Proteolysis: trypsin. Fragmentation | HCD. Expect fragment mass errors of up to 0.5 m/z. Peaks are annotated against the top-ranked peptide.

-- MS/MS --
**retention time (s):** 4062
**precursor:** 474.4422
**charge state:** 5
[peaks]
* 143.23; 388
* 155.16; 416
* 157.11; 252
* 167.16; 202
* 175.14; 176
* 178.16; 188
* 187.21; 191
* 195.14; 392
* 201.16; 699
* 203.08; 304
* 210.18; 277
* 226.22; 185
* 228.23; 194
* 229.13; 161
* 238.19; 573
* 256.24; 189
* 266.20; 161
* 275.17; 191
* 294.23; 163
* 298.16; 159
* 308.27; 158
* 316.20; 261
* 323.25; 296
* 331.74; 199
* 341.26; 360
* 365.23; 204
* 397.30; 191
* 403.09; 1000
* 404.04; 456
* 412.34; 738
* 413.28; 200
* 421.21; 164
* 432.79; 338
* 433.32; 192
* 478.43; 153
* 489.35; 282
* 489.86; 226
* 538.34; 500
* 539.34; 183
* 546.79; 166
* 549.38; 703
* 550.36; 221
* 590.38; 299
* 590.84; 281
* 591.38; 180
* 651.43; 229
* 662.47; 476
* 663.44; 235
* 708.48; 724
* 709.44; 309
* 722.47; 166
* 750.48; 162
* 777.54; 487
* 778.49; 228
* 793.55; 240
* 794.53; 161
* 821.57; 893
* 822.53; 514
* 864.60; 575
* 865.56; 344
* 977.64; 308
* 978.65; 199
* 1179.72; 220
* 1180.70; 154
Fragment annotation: {"y2 +H[+57.0215]K": 341.26, "y3 +A": 412.34, "y4 +H": 549.38, "y5 +L": 662.47, "y6 +D": 777.54, "y7 +S": 864.60, "y7++": 432.79, "y8 +L": 977.64, "y8++": 489.35, "y10 +SD": 1179.72, "y10++": 590.38, "b3 +AVG": 228.23, "b4 +H": 365.23, "b5 +L": 478.43, "b7 +DD": 708.48, "b8 +L": 821.57, "y2-H2O": 323.25, "b3-H2O": 210.18, "a2": 143.23, "a8": 793.55, "y3 isotope": 413.28, "y4 isotope": 550.36, "y5 isotope": 663.44, "b7 isotope": 709.44, "y6 isotope": 778.49, "b8 isotope": 822.53, "y7 isotope": 865.56, "y8 isotope": 978.65, "y10 isotope": 1180.70}
Best match: AVGHLDDLPGTLSDLSDLHAH[+57.0215]K
P(correct): 60%
Not ruled out: AVGHLDDLPGTLSDLSDLH[+57.0215]AHK [10%]; other [30%]
Precursor neutral mass: 2367.175 Da